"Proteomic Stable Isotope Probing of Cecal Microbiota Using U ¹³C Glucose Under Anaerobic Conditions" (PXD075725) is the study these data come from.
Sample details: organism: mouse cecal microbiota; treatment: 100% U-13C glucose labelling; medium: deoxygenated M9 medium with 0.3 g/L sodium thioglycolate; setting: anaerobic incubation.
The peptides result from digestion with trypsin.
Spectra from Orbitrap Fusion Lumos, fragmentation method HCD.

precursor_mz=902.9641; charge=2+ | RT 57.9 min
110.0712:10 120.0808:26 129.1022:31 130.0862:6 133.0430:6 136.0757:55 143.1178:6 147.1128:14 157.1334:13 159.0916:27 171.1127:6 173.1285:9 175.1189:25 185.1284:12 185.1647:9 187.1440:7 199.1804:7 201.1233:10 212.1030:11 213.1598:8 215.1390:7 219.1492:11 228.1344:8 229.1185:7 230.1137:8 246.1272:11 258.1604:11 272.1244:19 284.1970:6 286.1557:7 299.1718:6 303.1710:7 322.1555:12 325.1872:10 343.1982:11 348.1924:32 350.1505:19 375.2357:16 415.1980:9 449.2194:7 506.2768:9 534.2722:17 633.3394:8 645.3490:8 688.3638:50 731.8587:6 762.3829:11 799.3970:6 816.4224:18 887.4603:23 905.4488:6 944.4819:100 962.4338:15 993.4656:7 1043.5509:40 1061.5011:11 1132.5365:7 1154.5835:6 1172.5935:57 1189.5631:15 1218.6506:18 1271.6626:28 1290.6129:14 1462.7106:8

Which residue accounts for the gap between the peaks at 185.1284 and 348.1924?
The residue mass of tyrosine (Y) is 163.0633, which matches the gap of 163.0640.

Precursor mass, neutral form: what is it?
The expression (m/z − 1.00728) × 2 evaluates to 1803.914 Da.

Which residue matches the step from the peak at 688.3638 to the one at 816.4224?
A gap of 128.0586 fits glutamine (Q), residue mass 128.0586.

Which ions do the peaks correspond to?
[(136.08, "Imm-Y"), (157.13, "a2"), (159.09, "Imm-W"), (173.13, "int. TV-CO"), (175.12, "y1"), (185.13, "b2"), (201.12, "int. TV"), (228.13, "int. VGA"), (229.12, "int. LN[Deamidated]"), (272.12, "int. N[Deamidated]VG"), (322.16, "int. YW-CO"), (348.19, "b3"), (350.15, "int. YW"), (375.24, "y3"), (415.20, "int. WLN[Deamidated]"), (506.28, "a4"), (534.27, "b4"), (688.36, "y6"), (762.38, "b6"), (799.40, "y7-NH3"), (816.42, "y7"), (887.46, "y8"), (944.48, "y9"), (1043.55, "y10"), (1271.66, "y12")]

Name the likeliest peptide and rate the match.
ALYWLN[Deamidated]VGAQPTDTVR
Match confidence: near certain, 98%

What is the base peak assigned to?
m/z 944.4819: y9, the last 9 residues (GAQPTDTVR), charge 1+.

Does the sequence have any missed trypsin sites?
No missed sites.

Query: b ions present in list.
b2, b3, b4 and b6.